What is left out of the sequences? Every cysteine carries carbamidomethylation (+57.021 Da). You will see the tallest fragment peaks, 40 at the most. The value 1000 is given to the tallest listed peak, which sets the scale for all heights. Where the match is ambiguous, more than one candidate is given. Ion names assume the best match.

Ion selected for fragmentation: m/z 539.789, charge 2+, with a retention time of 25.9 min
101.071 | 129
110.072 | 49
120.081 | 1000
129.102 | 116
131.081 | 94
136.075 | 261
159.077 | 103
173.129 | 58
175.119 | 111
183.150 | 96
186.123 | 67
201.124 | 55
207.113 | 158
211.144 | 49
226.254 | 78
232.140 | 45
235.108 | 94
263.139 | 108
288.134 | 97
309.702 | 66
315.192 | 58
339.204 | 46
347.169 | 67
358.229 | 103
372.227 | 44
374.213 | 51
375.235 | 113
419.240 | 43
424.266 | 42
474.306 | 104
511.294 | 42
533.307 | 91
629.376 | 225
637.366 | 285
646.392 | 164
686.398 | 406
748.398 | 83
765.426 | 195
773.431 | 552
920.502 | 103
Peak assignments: y2 = 263.139; y3 = 419.240; y5 = 629.376; y5++ = 315.192; y6 = 686.398; y7 = 773.431; y8 = 920.502; b2 = 159.077; b3-H2O = 288.134; a2 = 131.081; int PL-CO = 183.150; int SF-CO = 207.113; int PL = 211.144; int SF = 235.108; int GPLR = 424.266; imm(F) = 120.081
Top hit: ASFSGPLRPF
Estimated confidence: confident
Formula: C51H75N13O13; Monoisotopic mass: 1077.5607 Da; Share of listed intensity explained: 57%; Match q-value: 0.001; Observed mass: 1077.563 Da; Peptide ends: one end was not made by the enzyme

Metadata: Protein digestion was performed with trypsin. These spectra were measured on Orbitrap Exploris 480.